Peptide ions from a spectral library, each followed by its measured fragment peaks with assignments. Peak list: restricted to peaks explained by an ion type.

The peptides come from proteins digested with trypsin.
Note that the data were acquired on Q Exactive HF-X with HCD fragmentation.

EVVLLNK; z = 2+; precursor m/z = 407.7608
102.057 (rel. 96) [a1]
129.104 (rel. 369) [y1-H2O]
130.088 (rel. 113) [y1-NH3]
147.115 (rel. 333) [y1]
185.167 (rel. 242) [int VL-CO]
199.182 (rel. 64) [int LL-CO]
201.126 (rel. 995) [a2]
211.111 (rel. 190) [b2-H2O]
213.162 (rel. 230) [int VL]
227.179 (rel. 75) [int LL]
228.137 (rel. 89) [int LN]
229.121 (rel. 222) [b2]
243.149 (rel. 69) [y2-H2O]
244.132 (rel. 180) [y2-NH3]
261.159 (rel. 841) [y2]
293.703 (rel. 103) [y5++]
310.180 (rel. 239) [b3-H2O]
326.247 (rel. 40) [int VLL]
328.190 (rel. 28) [b3]
341.224 (rel. 58) [int LLN]
357.217 (rel. 63) [y3-NH3]
374.244 (rel. 926) [y3]
423.264 (rel. 67) [b4-H2O]
440.290 (rel. 29) [int VLLN]
487.330 (rel. 999) [y4]
586.400 (rel. 739) [y5]
685.465 (rel. 30) [y6]
Est. probability: 99%

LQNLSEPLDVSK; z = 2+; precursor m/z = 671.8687
101.072 (rel. 59) [Imm-Q]
129.104 (rel. 509) [y1-H2O]
130.088 (rel. 61) [y1-NH3]
147.115 (rel. 144) [y1]
214.158 (rel. 71) [a2]
225.126 (rel. 325) [b2-NH3]
234.148 (rel. 220) [y2]
242.153 (rel. 999) [b2]
326.175 (rel. 81) [int PLD]
333.218 (rel. 80) [y3]
339.170 (rel. 79) [b3-NH3]
356.197 (rel. 311) [b3]
448.247 (rel. 92) [y4]
469.283 (rel. 58) [b4]
606.327 (rel. 94) [y11-H2O++]
658.387 (rel. 499) [y6]
787.430 (rel. 105) [y7]
874.463 (rel. 457) [y8]
987.552 (rel. 143) [y9]
1084.559 (rel. 75) [y10-NH3]
1101.592 (rel. 490) [y10]
Est. probability: 90%

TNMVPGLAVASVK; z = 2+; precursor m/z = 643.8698
104.055 (rel. 47) [Imm-M]
129.104 (rel. 85) [y1-H2O]
130.088 (rel. 26) [y1-NH3]
147.115 (rel. 66) [y1]
155.084 (rel. 32) [int PG]
171.115 (rel. 29) [int GL]
216.101 (rel. 839) [b2]
268.169 (rel. 43) [int PGL]
319.147 (rel. 55) [a3]
330.115 (rel. 58) [b3-NH3]
339.207 (rel. 54) [int PGLA]
347.143 (rel. 681) [b3]
404.256 (rel. 59) [y4]
418.218 (rel. 62) [a4]
421.266 (rel. 76) [y9++]
438.280 (rel. 52) [int PGLAV]
446.211 (rel. 71) [b4]
503.324 (rel. 35) [y5]
509.315 (rel. 52) [int PGLAVA]
574.363 (rel. 34) [y6]
744.470 (rel. 34) [y8]
841.525 (rel. 999) [y9]
940.600 (rel. 93) [y10]
1071.637 (rel. 58) [y11]
Est. probability: 99%

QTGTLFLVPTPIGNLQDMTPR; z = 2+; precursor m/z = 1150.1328
175.122 (rel. 40) [y1]
211.148 (rel. 27) [int PI]
272.176 (rel. 61) [y2]
370.177 (rel. 35) [b4-H2O]
371.162 (rel. 46) [b4-NH3]
373.220 (rel. 42) [y3]
374.251 (rel. 28) [int LFL]
388.188 (rel. 39) [b4]
483.266 (rel. 56) [b5-H2O]
484.250 (rel. 116) [b5-NH3]
501.272 (rel. 35) [b5]
504.264 (rel. 75) [y4]
621.332 (rel. 33) [y11++]
630.329 (rel. 44) [b6-H2O]
631.314 (rel. 133) [b6-NH3]
648.344 (rel. 50) [b6]
733.430 (rel. 46) [a7]
743.423 (rel. 96) [b7-H2O]
744.412 (rel. 118) [b7-NH3]
761.430 (rel. 68) [b7]
842.486 (rel. 140) [b8-H2O]
860.495 (rel. 95) [b8]
1031.514 (rel. 41) [y9]
1141.121 (rel. 32) [precursor-H2O++]
1141.612 (rel. 79) [precursor-NH3++]
1241.645 (rel. 107) [y11]
1422.739 (rel. 31) [y13-NH3]
1439.748 (rel. 999) [y13]
1538.823 (rel. 151) [y14]
1651.883 (rel. 62) [y15]
1798.974 (rel. 34) [y16]
Est. probability: 90%